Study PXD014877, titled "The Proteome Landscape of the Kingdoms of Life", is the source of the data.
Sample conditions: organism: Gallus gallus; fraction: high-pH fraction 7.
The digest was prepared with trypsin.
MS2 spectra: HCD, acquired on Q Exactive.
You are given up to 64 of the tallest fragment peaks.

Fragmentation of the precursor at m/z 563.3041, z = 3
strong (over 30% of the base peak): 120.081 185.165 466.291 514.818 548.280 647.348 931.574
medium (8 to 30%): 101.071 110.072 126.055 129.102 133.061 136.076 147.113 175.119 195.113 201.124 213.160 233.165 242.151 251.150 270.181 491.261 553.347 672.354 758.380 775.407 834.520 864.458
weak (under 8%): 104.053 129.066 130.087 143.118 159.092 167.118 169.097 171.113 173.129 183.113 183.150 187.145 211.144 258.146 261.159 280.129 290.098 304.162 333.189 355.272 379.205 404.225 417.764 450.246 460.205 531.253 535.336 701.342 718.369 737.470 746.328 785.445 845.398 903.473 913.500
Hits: {"VIGLSSDLQQVGSASAR": "99%"}
Molecular formula: C70H122N22O26
Error: +0.2 ppm
Intensity explained: 42%
Backbone bonds with an ion: 11 of 16
Source protein: Eukaryotic translation initiation factor 3 subunit F (EIF3F, A0A8V0ZBR5)
Taxon: Gallus gallus
Measured neutral mass: 1686.890 Da
Residues whose order the peaks leave open: V1-I2, L4-D7, S15-A16
Fragment matches: 548.280 (y6) | 185.165 (a2) | 647.348 (y7) | 775.407 (y8) | 672.354 (b7) | 101.071 (imm Q) | 175.119 (y1) | 213.160 (b2) | 491.261 (y5) | 270.181 (b3) | 758.380 (y8-NH3) | 333.189 (y3) | 404.225 (y4) | 903.473 (y9) | 290.098 (int(SSD)) | 379.205 (y8-H2O^2+) | 785.445 (b8) | 258.146 (int(GLS)) | 913.500 (b9) | 531.253 (y6-NH3)